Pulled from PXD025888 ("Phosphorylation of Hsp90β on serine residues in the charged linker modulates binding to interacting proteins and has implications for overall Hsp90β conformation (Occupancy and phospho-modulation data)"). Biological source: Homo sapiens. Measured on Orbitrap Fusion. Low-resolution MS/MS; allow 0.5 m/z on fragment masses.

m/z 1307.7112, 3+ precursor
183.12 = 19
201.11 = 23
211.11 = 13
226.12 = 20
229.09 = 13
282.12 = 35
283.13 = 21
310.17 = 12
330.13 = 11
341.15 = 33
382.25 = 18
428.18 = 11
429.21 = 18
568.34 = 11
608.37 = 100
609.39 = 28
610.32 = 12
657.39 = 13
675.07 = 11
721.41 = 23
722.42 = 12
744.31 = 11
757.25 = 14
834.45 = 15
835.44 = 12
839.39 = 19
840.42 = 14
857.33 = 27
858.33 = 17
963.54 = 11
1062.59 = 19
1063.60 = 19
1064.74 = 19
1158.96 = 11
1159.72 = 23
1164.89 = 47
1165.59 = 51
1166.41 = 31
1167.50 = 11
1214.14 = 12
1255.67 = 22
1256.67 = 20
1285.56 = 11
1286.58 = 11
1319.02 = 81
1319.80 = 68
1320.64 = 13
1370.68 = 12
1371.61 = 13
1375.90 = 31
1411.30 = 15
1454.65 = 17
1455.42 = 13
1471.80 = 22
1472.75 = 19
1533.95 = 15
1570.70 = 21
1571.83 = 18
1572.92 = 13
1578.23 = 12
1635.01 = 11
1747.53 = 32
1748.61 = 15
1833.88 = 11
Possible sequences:
- VTVEPQDSGTSALPLVSLFFYVVTDGK(+8.01)EVLLPEVGAK(+8.01) (confidence 99%)
Calculated monoisotopic mass: 3920.1045 Da | Matched intensity: 49% | Bond coverage: 15 of 36 | Precursor neutral mass: 3920.112 Da | Stretches of unproven order: V1-T2, V3-E4, P5-S11, A12-L13, P14-L15, V16-V23, G26-K27, E28-V29, P32-E33, A36-K37
Peak labels: 226.12 [y2 +AK(+8.01)] | 283.13 [y3 +G] | 382.25 [y4 +V] | 608.37 [y6 +PE] | 721.41 [y7 +L] | 834.45 [y8 +L] | 1062.59 [y10 +EV] | 1255.67 [y12 +GK(+8.01)] | 1370.68 [y13 +D] | 1471.80 [y14 +T] | 1214.14 [y22²⁺] | 1319.02 [y24²⁺ +PL] | 1411.30 [y26²⁺ +AL] | 1164.89 [y33³⁺] | 201.11 [b2 +VT] | 429.21 [b4 +VE] | 1285.56 [b13] | 183.12 [b2-H2O] | 282.12 [b3-H2O] | 839.39 [b8-NH3] | 1454.65 [y27²⁺ or y14-NH3] | 609.39 [y6 iso1] | 722.42 [y7 iso1] | 1256.67 [y12 iso1] | 1286.58 [b13 iso1] | 1371.61 [y13 iso1] | 1472.75 [y14 iso1]